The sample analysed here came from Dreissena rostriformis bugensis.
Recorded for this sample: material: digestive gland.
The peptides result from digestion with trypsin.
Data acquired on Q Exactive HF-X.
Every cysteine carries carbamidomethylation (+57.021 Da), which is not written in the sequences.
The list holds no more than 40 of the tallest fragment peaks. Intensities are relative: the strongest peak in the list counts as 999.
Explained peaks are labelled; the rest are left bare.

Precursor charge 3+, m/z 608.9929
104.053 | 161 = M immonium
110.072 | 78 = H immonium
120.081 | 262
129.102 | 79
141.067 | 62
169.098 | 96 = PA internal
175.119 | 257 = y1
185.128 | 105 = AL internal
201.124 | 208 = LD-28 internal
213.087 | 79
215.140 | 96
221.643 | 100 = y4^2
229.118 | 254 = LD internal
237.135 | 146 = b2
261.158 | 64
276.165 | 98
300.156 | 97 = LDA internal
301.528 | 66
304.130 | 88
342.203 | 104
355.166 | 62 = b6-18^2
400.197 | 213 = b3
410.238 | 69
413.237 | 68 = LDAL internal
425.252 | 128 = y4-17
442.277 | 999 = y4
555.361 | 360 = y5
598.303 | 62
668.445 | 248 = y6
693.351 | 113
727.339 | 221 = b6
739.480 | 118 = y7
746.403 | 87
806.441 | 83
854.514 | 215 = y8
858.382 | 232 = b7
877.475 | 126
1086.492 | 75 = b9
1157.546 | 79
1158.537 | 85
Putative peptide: VHYPSE(+14.02)MLDALIPAVR 80%